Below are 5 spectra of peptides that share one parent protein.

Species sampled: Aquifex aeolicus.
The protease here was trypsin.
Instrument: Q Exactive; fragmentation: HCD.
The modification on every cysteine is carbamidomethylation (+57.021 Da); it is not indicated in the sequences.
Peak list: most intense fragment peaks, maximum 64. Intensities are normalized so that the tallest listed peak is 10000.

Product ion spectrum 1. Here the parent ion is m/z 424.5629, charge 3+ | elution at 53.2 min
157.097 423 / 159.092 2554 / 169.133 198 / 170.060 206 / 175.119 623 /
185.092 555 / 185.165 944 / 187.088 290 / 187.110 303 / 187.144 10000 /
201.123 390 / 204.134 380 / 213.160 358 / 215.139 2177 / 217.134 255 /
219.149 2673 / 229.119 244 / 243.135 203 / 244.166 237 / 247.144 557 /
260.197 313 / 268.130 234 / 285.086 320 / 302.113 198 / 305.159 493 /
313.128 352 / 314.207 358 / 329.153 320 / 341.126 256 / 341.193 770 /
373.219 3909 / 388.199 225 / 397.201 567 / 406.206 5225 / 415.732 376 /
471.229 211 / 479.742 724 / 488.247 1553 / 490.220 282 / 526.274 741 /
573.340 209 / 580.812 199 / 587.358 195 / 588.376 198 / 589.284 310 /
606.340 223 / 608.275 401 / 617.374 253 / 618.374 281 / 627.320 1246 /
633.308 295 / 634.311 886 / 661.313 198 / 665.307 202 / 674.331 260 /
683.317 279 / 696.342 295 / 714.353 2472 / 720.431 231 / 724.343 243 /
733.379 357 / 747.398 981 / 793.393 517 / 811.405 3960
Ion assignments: 204.134 [y2+ +GK], 341.193 [y3+ +H], 526.274 [y5+ +GQ], 627.320 [y6+ +T], 714.353 [y7+ +S], 811.405 [y8+ +P], 406.206 [y8++], 479.742 [y9++ +F], 215.139 [b2+ +TI], 314.207 [b3+ +V], 187.110 [y2-NH3+], 305.159 [y6-H2O++], 696.342 [y7-H2O+], 793.393 [y8-H2O+], 397.201 [y8-H2O++], 471.229 [y9-NH3++], 187.144 [a2+], 157.097 [int PS-CO], 185.092 [int PS], 185.165 [int IV-CO], 213.160 [int IV], 219.149 [int VF-CO], 247.144 [int VF], 608.275 [int PSTGQH]
Leading candidate: TIVFPSTGQHGK (confident)

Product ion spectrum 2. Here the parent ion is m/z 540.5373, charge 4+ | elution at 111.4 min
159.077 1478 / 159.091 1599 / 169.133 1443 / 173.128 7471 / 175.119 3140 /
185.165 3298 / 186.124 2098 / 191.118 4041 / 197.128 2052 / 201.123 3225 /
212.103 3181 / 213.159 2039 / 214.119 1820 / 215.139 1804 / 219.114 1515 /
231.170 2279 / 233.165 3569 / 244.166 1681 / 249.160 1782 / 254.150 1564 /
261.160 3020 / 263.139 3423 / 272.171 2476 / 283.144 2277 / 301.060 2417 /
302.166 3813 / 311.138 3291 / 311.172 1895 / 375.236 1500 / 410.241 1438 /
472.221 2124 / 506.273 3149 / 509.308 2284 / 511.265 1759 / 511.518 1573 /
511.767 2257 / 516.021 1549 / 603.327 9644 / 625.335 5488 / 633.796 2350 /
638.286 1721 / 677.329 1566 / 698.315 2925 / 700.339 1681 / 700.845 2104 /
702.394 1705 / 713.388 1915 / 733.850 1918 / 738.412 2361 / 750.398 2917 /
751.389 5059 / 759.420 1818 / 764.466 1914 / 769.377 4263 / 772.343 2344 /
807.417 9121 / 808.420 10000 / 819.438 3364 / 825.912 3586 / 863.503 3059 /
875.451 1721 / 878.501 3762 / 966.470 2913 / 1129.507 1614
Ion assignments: 175.119 [y1+ +R], 677.329 [y5+], 966.470 [y8+ +STT], 1129.507 [y9+ +Y], 633.796 [y10++ +H], 733.850 [y12++ +LS], 769.377 [y13++ +A], 825.912 [y14++ +I], 875.451 [y15++ +V], 197.128 [b2+ +VP], 311.172 [b3+ +N], 410.241 [b4+ +V], 509.308 [b5+ +V], 169.133 [a2+]
Leading candidate: VPNVVIALSHYSTTHTTYR (confident)

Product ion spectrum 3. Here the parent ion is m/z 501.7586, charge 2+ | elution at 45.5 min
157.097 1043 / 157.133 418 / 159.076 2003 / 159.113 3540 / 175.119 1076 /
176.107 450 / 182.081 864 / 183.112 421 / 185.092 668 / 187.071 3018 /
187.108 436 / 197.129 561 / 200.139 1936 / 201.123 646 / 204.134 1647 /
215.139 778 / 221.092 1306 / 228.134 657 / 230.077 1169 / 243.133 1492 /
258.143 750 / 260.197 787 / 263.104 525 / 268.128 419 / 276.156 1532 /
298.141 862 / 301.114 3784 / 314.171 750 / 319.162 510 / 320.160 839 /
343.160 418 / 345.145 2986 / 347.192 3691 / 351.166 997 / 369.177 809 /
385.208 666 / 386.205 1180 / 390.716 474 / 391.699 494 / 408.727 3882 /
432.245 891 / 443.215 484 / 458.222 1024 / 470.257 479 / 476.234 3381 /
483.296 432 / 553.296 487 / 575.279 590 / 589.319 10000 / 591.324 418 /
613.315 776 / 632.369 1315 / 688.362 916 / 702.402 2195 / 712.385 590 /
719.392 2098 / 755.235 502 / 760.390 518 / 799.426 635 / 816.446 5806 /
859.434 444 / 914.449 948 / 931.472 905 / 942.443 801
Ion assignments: 276.156 [y2+ +EK], 347.192 [y3+ +A], 476.234 [y4+ +E], 589.319 [y5+ +L], 702.402 [y6+ +I], 816.446 [y7+ +N], 408.727 [y7++], 931.472 [y8+ +D], 187.071 [b2+ +AD], 301.114 [b3+ +N], 258.143 [y2-H2O+], 458.222 [y4-H2O+], 799.426 [y7-NH3+], 914.449 [y8-NH3+], 159.076 [a2+], 200.139 [int NI-CO], 215.139 [int LE-CO], 228.134 [int NI], 230.077 [int DN], 243.133 [int LE], 314.171 [int LEA], 343.160 [int DNI], 443.215 [int LEAE], 470.257 [int NILE]
Leading candidate: ADNILEAEK (confident)

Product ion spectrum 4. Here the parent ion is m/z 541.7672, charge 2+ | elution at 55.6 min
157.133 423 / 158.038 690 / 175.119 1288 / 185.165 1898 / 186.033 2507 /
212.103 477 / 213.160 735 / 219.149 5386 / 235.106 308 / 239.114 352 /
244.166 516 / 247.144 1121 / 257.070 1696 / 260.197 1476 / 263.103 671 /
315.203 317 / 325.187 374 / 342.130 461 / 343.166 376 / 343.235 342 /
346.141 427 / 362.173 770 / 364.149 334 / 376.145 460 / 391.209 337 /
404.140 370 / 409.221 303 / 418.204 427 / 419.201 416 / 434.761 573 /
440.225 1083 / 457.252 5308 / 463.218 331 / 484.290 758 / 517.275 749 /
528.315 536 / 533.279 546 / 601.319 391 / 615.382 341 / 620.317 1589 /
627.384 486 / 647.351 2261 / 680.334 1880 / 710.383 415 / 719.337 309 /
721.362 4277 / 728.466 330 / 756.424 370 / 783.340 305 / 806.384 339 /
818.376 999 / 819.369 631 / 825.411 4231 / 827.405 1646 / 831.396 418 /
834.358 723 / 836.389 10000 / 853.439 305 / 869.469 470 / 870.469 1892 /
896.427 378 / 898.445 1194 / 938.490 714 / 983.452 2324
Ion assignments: 175.119 [y1+ +R], 457.252 [y4+ +PNA], 620.317 [y5+ +Y], 721.362 [y6+ +T], 836.389 [y7+ +D], 983.452 [y8+ +F], 247.144 [b2+ +VF], 362.173 [b3+ +D], 463.218 [b4+ +T], 440.225 [y4-NH3+], 818.376 [y7-H2O+], 819.369 [b7-H2O+], 219.149 [a2+], 212.103 [int PN], 235.106 [int FD-CO], 263.103 [int FD], 346.141 [int FDT-H2O], 364.149 [int FDT]
Leading candidate: VFDTYPNAR (confident)
Probable second peptide in the scan: VLNEVVNAPK, 2+, precursor 541.81. Ions: 213.160 [b2+], 244.166 [y2+], 315.203 [y3+], 528.315 [y5+], 627.384 [y6+], 756.424 [y7+], 870.469 [y8+]

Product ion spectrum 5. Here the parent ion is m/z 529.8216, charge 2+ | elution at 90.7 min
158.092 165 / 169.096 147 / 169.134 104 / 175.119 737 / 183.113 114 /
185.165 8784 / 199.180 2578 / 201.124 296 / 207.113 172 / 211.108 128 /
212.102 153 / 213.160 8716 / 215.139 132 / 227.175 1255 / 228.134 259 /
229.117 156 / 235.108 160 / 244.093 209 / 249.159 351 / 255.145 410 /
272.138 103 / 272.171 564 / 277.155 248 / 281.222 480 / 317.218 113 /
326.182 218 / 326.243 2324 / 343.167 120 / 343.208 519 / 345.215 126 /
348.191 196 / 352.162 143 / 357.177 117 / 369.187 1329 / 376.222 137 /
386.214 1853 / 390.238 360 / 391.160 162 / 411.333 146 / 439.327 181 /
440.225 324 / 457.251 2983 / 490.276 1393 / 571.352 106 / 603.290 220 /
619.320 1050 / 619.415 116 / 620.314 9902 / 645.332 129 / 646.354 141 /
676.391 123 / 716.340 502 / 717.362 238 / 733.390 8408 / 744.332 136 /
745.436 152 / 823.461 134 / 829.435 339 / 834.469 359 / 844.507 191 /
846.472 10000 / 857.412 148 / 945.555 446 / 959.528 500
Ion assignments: 175.119 [y1+ +R], 386.214 [y3+ +PN], 457.251 [y4+ +A], 620.314 [y5+ +Y], 945.555 [y8+ +VIL], 213.160 [b2+ +LV], 326.243 [b3+ +I], 439.327 [b4+ +L], 158.092 [y1-NH3+], 272.138 [y2-NH3+], 369.187 [y3-NH3+], 440.225 [y4-NH3+], 603.290 [y5-NH3+], 185.165 [a2+], 411.333 [a4+], 169.096 [int AP], 199.180 [int IL-CO], 207.113 [int YA-CO], 212.102 [int PN], 227.175 [int IL], 235.108 [int YA], 249.159 [int LY-CO], 277.155 [int LY], 348.191 [int LYA], 390.238 [int ILY]
Leading candidate: LVILYAPNR (probable)

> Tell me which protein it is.
Uncharacterized protein (aq_492, O66782).

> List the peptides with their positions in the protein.
TIVFPSTGQHGK (53-64), VPNVVIALSHYSTTHTTYR (114-132), LVILYAPNR (235-243), VFDTYPNAR (274-282), ADNILEAEK (298-306).

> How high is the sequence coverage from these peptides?
That is 58 of 312 residues, so 19%.